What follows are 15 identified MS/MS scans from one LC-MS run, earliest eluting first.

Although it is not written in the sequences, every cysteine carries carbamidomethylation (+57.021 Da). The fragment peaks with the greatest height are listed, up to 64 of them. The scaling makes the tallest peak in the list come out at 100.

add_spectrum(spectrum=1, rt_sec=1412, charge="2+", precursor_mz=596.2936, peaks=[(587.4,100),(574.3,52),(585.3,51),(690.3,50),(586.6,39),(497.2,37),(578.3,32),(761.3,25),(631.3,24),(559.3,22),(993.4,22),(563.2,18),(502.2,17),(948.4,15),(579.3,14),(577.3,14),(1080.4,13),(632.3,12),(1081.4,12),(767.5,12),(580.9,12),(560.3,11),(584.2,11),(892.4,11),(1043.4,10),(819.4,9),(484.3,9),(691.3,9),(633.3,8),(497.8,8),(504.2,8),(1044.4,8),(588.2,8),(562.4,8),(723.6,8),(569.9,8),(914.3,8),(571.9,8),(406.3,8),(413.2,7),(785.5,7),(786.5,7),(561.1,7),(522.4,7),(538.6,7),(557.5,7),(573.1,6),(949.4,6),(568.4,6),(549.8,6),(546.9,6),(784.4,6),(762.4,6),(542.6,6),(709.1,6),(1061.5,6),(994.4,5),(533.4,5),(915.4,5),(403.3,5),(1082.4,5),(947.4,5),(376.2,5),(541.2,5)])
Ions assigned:
y3: 376.2
y4: 504.2
y6: 690.3
y7: 761.3
y8: 892.4
y9: 993.4
y9++: 497.2
y10++: 546.9
b5: 502.2
b6: 559.3
b4-H2O: 413.2
b5-H2O: 484.3
b6-H2O: 541.2
a4: 403.3
p-H2O++: 587.4
y6 isotope: 691.3
y7 isotope: 762.4
y9 isotope: 994.4
Match: VVTMAGEQNSR (secure, 99%)
Monoisotopic mass: 1190.5714 Da
Mass error: +1.1 ppm
Explained intensity: 39%

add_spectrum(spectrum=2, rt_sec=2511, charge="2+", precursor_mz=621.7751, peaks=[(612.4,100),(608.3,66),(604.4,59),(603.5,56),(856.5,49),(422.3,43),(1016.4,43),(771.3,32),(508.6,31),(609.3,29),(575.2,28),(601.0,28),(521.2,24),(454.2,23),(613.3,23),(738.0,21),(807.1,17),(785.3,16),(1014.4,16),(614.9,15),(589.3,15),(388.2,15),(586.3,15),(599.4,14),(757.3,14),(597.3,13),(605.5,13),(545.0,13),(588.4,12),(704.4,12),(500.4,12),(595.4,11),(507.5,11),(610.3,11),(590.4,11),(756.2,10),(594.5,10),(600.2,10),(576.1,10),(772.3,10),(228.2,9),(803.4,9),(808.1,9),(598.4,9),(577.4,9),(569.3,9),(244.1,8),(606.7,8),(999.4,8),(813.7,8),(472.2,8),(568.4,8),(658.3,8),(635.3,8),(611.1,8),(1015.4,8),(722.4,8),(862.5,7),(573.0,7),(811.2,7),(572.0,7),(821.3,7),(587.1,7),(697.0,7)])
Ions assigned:
y3: 422.3
y4: 521.2
y5: 608.3
y6: 771.3
y8: 1014.4
b4: 472.2
b5: 635.3
b6: 722.4
b7: 821.3
y2-H2O: 244.1
b4-H2O: 454.2
b6-H2O: 704.4
b7-H2O: 803.4
p-H2O++: 612.4
y5 isotope: 609.3
y6 isotope: 772.3
y8 isotope: 1015.4
Match: EVDQYSVCSR (secure, 99%)
Monoisotopic mass: 1241.5347 Da
Mass error: +0.8 ppm
Explained intensity: 36%

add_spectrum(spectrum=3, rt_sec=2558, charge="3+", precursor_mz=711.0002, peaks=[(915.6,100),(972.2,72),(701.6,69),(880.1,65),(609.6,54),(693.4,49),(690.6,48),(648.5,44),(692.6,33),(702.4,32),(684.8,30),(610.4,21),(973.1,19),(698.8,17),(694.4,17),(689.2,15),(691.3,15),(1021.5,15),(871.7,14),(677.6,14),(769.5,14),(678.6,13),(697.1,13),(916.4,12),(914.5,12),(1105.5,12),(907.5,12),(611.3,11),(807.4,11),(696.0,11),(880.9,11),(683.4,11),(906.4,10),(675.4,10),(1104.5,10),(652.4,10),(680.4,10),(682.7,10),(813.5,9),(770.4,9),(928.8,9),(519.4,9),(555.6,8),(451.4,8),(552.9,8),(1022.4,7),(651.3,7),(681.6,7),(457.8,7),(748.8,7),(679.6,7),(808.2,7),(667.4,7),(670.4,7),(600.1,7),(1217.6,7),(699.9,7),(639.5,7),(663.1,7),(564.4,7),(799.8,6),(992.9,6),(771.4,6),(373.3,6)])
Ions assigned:
y4: 519.4
y7: 906.4
y8: 1021.5
y10: 1217.6
y10++: 609.6
y13++: 799.8
y14++: 880.1
y15++: 915.6
y16++: 972.2
y16+++: 648.5
y17+++: 677.6
b4: 373.3
b6: 689.2
b8: 914.5
b8++: 457.8
b10++: 555.6
b12++: 693.4
b16++: 928.8
b17++: 992.9
y8 isotope: 1022.4
Match: TSLACRPQPVDCQVQDEK (secure, 99%)
Monoisotopic mass: 2129.9834 Da
Mass error: -2.2 ppm
Explained intensity: 46%

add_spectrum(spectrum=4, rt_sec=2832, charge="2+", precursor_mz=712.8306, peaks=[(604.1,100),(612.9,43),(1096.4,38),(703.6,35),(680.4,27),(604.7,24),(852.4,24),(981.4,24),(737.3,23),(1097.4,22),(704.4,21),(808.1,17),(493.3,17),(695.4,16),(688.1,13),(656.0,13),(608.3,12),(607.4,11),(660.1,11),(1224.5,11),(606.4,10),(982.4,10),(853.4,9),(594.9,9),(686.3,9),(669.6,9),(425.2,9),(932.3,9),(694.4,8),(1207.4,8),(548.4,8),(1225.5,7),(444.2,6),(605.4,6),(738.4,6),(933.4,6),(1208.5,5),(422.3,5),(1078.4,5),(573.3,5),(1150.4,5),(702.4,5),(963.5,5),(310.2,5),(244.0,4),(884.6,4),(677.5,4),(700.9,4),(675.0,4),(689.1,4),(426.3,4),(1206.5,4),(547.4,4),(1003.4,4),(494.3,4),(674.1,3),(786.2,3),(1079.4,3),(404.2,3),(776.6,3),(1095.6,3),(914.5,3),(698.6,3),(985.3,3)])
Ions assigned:
y3: 422.3
y4: 493.3
y5: 608.3
y6: 737.3
y7: 852.4
y8: 981.4
y9: 1096.4
y10: 1224.5
y10++: 612.9
y11++: 669.6
b4: 444.2
b5: 573.3
b6: 688.1
b8: 932.3
b9: 1003.4
b10: 1150.4
y3-H2O: 404.2
y8-H2O: 963.5
y9-H2O: 1078.4
y10-H2O: 1206.5
y10-NH3: 1207.4
b9-H2O: 985.3
p-H2O++: 703.6
y4 isotope: 494.3
b6 isotope: 689.1
y6 isotope: 738.4
y7 isotope: 853.4
b8 isotope: 933.4
y8 isotope: 982.4
y9 isotope: 1097.4
y10-NH3 isotope: 1208.5
y10 isotope: 1225.5
Match: SLQDEDEDAFKK (secure, 99%)
Monoisotopic mass: 1423.6467 Da
Mass error: -0.0 ppm
Explained intensity: 51%

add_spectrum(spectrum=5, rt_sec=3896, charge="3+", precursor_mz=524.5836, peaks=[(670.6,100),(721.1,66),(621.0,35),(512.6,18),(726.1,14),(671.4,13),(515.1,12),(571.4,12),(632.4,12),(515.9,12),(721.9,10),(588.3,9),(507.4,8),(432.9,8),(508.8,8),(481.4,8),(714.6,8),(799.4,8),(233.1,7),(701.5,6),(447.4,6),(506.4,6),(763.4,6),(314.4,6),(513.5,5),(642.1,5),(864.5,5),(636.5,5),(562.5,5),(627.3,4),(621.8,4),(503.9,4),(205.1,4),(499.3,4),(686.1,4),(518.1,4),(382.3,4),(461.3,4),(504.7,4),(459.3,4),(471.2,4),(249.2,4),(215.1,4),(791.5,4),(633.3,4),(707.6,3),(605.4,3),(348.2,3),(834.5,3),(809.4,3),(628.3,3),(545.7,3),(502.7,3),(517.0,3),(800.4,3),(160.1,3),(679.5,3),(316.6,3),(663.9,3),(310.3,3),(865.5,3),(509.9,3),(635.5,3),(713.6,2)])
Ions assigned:
y2: 310.3
y6: 632.4
y7: 763.4
y7++: 382.3
y9++: 507.4
y10++: 571.4
y11++: 621.0
y12++: 670.6
y13++: 721.1
b2: 233.1
b7: 809.4
y6 isotope: 633.3
Match: MTVVQSYMGGAHYK (secure, 99%)
Monoisotopic mass: 1570.7272 Da
Mass error: +1.1 ppm
Explained intensity: 48%

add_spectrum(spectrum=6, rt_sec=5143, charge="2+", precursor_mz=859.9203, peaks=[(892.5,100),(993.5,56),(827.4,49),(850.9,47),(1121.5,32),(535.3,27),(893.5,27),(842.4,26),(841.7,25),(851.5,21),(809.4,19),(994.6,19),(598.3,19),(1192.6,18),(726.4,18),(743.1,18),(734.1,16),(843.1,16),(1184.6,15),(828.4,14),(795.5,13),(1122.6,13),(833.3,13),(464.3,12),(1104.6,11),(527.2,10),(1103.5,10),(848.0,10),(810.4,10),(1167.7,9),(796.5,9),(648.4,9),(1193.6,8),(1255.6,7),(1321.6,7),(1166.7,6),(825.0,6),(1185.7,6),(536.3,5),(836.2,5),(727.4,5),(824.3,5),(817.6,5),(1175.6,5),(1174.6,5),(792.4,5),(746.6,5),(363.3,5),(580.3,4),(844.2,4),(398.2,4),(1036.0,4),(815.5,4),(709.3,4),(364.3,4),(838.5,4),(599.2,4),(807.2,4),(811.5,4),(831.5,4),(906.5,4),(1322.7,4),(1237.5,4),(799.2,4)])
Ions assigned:
y3: 363.3
y4: 464.3
y5: 535.3
y6: 648.4
y7: 795.5
y8: 892.5
y9: 993.5
y10: 1121.5
y11: 1192.6
y12: 1321.6
y13++: 743.1
b3: 398.2
b4: 527.2
b5: 598.3
b6: 726.4
b7: 827.4
b10: 1184.6
b11: 1255.6
y10-H2O: 1103.5
y10-NH3: 1104.6
y11-H2O: 1174.6
y11-NH3: 1175.6
y13-H2O++: 734.1
b5-H2O: 580.3
b6-NH3: 709.3
b7-H2O: 809.4
b8-H2O: 906.5
b10-H2O: 1166.7
b11-H2O: 1237.5
p-H2O++: 850.9
y5 isotope: 536.3
b5 isotope: 599.2
b6 isotope: 727.4
y7 isotope: 796.5
b7-H2O isotope: 810.4
b7 isotope: 828.4
y8 isotope: 893.5
y9 isotope: 994.6
y10 isotope: 1122.6
b10 isotope: 1185.7
y11 isotope: 1193.6
y12 isotope: 1322.7
Match: AYYEAQTPFIATTSR (secure, 99%)
Monoisotopic mass: 1717.8312 Da
Mass error: -3.0 ppm
Explained intensity: 78%

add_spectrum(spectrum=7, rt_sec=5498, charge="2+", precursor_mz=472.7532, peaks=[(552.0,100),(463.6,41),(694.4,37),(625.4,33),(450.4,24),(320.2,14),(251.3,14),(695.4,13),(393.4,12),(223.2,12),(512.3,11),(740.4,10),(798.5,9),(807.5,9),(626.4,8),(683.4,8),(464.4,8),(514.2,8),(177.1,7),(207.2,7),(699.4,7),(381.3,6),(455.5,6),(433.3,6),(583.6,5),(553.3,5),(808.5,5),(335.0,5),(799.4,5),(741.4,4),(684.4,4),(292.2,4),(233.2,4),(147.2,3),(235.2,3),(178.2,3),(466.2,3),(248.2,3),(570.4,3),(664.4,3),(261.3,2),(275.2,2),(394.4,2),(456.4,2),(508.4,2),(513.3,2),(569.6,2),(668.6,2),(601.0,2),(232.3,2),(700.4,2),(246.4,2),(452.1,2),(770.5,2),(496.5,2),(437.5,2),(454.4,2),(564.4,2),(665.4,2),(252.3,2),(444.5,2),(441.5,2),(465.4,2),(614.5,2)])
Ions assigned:
y1: 147.2
y3: 393.4
y4: 508.4
y5: 694.4
y6: 807.5
b2: 251.3
b5: 699.4
b6: 798.5
b2-H2O: 233.2
a2: 223.2
a6: 770.5
p-H2O++: 463.6
y3 isotope: 394.4
y5 isotope: 695.4
b5 isotope: 700.4
b6 isotope: 799.4
y6 isotope: 808.5
Match: HIWDFVK (secure, 98%)
Monoisotopic mass: 943.4916 Da
Mass error: +0.3 ppm
Explained intensity: 34%

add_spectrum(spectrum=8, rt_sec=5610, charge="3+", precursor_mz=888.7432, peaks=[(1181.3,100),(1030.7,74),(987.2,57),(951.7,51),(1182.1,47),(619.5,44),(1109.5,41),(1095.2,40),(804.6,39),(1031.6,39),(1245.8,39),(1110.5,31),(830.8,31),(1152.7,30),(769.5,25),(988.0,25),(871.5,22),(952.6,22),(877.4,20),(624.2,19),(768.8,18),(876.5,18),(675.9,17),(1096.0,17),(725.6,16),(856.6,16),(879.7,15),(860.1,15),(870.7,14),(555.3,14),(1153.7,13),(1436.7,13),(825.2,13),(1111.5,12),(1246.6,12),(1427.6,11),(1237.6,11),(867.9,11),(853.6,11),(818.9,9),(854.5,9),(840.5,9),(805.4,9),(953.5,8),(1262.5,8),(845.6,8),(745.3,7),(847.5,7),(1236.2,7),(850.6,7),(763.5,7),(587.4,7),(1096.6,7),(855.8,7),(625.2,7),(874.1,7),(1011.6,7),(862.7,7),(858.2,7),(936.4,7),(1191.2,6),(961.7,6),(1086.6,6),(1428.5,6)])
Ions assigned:
y6: 624.2
y11: 1109.5
y11++: 555.3
y12: 1237.6
y12++: 619.5
y13++: 675.9
y14++: 725.6
y16++: 804.6
y18++: 951.7
y19++: 987.2
y20++: 1030.7
y21++: 1095.2
y22++: 1152.7
y23++: 1181.3
y24+++: 830.8
y25+++: 860.1
b8: 763.5
b14: 1427.6
b8-H2O: 745.3
y15++ or y22+++: 768.8
y24++ or b25++: 1245.8
y6 isotope: 625.2
y11 isotope: 1110.5
b14 isotope: 1428.5
Match: SSEGDESAMYASVIKPTTSVGYDGGR (secure, 99%)
Monoisotopic mass: 2663.2021 Da
Mass error: +2.1 ppm
Explained intensity: 58%

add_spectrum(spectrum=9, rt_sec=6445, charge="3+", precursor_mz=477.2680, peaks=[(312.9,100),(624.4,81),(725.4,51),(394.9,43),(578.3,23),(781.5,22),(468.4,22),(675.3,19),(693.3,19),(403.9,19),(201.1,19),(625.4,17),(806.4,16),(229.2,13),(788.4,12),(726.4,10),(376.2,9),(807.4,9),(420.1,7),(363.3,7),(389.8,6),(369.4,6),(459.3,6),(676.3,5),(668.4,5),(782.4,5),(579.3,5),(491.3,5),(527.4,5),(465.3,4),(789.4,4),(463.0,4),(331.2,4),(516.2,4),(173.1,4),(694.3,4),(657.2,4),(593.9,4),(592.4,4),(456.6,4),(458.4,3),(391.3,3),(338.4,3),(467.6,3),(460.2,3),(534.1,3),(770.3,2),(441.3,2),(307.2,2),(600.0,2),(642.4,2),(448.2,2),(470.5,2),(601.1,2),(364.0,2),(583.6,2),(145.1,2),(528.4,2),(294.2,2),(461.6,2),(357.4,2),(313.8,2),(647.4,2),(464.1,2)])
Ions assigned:
y5: 527.4
y6: 624.4
y6++: 312.9
y7++: 369.4
y11++: 592.4
b3: 376.2
b6: 693.3
b7: 806.4
b11++: 593.9
b2-H2O: 229.2
b6-H2O: 675.3
b7-H2O: 788.4
b7-H2O++: 394.9
a5: 578.3
b7++ or y8-H2O++: 403.9
y5 isotope: 528.4
y6 isotope: 625.4
b6-H2O isotope: 676.3
b6 isotope: 694.3
b7-H2O isotope: 789.4
b7 isotope: 807.4
Match: VFEETSLPGILPK (secure, 99%)
Monoisotopic mass: 1428.7864 Da
Mass error: -3.0 ppm
Explained intensity: 63%

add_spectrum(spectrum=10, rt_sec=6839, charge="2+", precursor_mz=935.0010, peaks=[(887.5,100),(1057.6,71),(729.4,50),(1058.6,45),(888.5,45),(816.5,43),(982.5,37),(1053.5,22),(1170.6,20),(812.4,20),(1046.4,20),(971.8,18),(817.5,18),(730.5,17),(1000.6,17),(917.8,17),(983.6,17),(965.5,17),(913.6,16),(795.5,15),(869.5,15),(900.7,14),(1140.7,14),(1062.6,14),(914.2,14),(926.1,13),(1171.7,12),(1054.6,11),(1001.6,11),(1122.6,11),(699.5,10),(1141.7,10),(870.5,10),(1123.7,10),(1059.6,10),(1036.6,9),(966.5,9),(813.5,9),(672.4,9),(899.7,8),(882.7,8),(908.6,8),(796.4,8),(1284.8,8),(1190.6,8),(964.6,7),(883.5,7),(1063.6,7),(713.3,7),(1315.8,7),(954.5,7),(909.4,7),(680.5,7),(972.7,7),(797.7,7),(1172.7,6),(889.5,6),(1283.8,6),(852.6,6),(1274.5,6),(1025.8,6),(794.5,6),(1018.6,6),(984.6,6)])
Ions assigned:
y6: 672.4
y7: 729.4
y8: 816.5
y9: 887.5
y10: 1000.6
y11: 1057.6
y12: 1170.6
y13: 1283.8
b7: 812.4
b9: 982.5
b10: 1053.5
b11: 1140.7
b7-H2O: 794.5
b7-NH3: 795.5
b9-H2O: 964.6
b9-NH3: 965.5
b10-NH3: 1036.6
b11-H2O: 1122.6
b8 or y9-H2O: 869.5
p-H2O++: 926.1
y7 isotope: 730.5
b7-NH3 isotope: 796.4
b7 isotope: 813.5
y8 isotope: 817.5
y9 isotope: 888.5
b9-NH3 isotope: 966.5
y10 isotope: 1001.6
b10 isotope: 1054.6
y11 isotope: 1058.6
b11-H2O isotope: 1123.7
b11 isotope: 1141.7
y12 isotope: 1171.7
Match: VNDQELLGIASGPESVIK (probable, 90%)
Monoisotopic mass: 1867.9891 Da
Mass error: -0.9 ppm
Explained intensity: 70%

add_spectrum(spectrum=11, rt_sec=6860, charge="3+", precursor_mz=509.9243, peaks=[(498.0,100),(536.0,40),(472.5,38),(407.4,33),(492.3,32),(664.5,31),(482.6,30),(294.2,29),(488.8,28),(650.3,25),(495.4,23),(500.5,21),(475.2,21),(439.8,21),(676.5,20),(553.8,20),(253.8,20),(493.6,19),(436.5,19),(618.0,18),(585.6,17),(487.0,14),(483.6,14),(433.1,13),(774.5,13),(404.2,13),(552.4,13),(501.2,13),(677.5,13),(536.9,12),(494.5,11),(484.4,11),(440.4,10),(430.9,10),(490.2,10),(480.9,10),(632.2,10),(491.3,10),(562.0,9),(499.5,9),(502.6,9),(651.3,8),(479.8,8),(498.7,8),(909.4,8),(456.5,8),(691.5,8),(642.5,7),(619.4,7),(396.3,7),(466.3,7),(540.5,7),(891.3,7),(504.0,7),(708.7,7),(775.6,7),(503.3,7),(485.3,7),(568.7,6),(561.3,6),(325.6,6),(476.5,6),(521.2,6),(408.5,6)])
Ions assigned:
y2: 294.2
y3: 407.4
y4++: 253.8
y5: 619.4
y6: 676.5
y7++: 396.3
y8++: 439.8
y10++: 553.8
b4: 521.2
b5: 650.3
b8: 909.4
b10++: 561.3
b11++: 618.0
b3-H2O: 404.2
b5-H2O: 632.2
y3 isotope: 408.5
b5 isotope: 651.3
Match: EYEVESDGIVLFK (secure, 99%)
Monoisotopic mass: 1526.7504 Da
Mass error: +0.4 ppm
Explained intensity: 26%

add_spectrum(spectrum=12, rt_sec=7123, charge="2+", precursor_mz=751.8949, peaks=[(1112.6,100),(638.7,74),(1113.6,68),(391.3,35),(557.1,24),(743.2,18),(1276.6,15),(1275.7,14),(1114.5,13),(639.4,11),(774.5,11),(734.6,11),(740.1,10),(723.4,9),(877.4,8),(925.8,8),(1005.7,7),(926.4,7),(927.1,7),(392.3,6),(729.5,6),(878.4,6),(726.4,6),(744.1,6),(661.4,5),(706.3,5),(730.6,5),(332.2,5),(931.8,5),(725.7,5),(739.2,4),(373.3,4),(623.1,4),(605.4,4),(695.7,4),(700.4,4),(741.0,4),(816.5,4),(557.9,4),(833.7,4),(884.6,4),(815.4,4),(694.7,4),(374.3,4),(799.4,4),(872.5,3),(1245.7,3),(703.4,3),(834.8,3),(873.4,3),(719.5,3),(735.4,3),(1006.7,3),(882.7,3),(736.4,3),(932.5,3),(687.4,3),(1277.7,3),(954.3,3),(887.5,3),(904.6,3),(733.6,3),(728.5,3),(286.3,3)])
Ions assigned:
y5: 661.4
y6: 774.5
y7: 887.5
y9: 1112.6
y9++: 557.1
y10: 1275.7
y10++: 638.7
b3: 391.3
b6: 729.5
b3-H2O: 373.3
p-H2O++: 743.2
b3 isotope: 392.3
y9 isotope: 1113.6
Match: NLYPQIIEDIER (secure, 99%)
Monoisotopic mass: 1501.7777 Da
Mass error: -1.6 ppm
Explained intensity: 59%

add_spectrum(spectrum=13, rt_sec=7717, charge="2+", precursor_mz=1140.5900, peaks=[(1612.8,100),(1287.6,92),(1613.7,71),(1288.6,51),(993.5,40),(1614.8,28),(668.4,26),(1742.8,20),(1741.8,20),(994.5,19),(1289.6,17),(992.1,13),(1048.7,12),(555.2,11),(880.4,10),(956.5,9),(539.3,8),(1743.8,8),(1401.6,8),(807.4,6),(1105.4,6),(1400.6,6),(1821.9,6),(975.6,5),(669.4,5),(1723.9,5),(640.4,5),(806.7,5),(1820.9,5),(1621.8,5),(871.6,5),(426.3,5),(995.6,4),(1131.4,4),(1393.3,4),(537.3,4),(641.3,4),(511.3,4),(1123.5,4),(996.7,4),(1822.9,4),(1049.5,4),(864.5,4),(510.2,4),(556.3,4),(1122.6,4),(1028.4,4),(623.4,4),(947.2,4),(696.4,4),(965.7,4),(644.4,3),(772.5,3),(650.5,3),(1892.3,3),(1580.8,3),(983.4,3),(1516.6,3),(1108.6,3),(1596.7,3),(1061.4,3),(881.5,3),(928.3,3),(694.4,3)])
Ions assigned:
y7: 772.5
y9: 1061.4
y11: 1287.6
y11++: 644.4
y12: 1400.6
y14: 1612.8
y15: 1741.8
y15++: 871.6
y17++: 956.5
y18++: 992.1
y19++: 1048.7
b5: 426.3
b6: 539.3
b7: 668.4
b9: 880.4
b10: 993.5
b17: 1820.9
y5-H2O: 555.2
y15-H2O: 1723.9
b10-H2O: 975.6
a6: 511.3
a7: 640.4
b7 isotope: 669.4
b9 isotope: 881.5
b10 isotope: 994.5
y11 isotope: 1288.6
y14 isotope: 1613.7
y15 isotope: 1742.8
b17 isotope: 1821.9
Match: AILAGIEPDIPECEAQIAELK (secure, 99%)
Monoisotopic mass: 2279.1719 Da
Mass error: -2.8 ppm
Explained intensity: 76%

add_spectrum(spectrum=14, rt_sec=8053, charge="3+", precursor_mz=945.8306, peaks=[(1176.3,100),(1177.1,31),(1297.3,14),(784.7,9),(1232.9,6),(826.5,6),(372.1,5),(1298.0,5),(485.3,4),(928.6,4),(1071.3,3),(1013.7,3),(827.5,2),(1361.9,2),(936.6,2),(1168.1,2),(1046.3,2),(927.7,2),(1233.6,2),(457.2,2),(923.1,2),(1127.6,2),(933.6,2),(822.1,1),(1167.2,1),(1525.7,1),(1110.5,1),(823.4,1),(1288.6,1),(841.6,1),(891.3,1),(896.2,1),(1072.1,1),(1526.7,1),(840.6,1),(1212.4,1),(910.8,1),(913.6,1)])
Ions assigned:
y7: 826.5
y18++: 1013.7
y19++: 1071.3
y21++: 1176.3
y21+++: 784.7
y22++: 1232.9
y23++: 1297.3
y24++: 1361.9
b3: 372.1
b4: 485.3
y7 isotope: 827.5
Match: IEEIPLDEVNLSSNETLIPVAHFQK (probable, 90%)
Monoisotopic mass: 2834.4702 Da
Mass error: -0.1 ppm
Explained intensity: 68%

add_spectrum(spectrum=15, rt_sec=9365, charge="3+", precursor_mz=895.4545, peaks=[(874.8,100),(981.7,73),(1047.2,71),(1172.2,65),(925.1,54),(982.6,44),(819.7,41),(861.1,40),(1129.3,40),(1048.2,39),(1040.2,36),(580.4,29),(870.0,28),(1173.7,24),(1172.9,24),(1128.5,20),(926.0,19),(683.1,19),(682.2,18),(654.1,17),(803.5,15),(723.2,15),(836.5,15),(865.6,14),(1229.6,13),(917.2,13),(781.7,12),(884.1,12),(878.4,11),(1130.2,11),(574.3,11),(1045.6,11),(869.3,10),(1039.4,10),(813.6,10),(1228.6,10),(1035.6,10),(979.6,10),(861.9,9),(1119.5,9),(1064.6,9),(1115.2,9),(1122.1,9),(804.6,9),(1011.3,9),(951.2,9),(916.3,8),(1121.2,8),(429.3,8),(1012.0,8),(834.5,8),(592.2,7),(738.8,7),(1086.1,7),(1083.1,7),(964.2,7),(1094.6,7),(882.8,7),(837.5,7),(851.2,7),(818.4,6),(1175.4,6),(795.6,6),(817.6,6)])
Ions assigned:
y10++: 580.4
y11++: 654.1
y12++: 682.2
y13++: 738.8
y14++: 803.5
y15++: 861.1
y16++: 925.1
y17++: 981.7
y18++: 1047.2
y19++: 1128.5
y20++: 1172.2
y21++: 1228.6
y21+++: 819.7
b4: 429.3
b5: 592.2
b6: 723.2
b7: 836.5
y9-NH3: 1045.6
b7-H2O: 818.4
b5-H2O or y15+++: 574.3
b7 isotope: 837.5
Match: DLLSYMLQDELGFPVTTHALQHR (secure, 99%)
Monoisotopic mass: 2683.3428 Da
Mass error: -0.4 ppm
Explained intensity: 45%

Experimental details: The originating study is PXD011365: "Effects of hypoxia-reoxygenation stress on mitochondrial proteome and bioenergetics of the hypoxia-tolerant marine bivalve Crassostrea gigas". Origin (species): Magallana gigas. The study asks how hypoxia-reoxygenation stress changes mitochondrial function and the mitochondrial proteome and phosphoproteome of the hypoxia-tolerant Pacific oyster. Gill mitochondria from oysters exposed to normoxia (control), 24 h hypoxia, or hypoxia followed by 1 h reoxygenation were analysed. Total mitochondrial proteome (n=3 per condition) and phosphoprotein-enriched fractions (n=5 per condition) were measured. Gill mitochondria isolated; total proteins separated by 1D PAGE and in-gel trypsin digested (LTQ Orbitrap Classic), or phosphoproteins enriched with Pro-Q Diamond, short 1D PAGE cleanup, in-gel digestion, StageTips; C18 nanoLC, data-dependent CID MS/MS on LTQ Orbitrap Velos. Enzymatic digestion was performed using trypsin. Fragmentation by CID. Fragment m/z values are accurate only to about 0.5.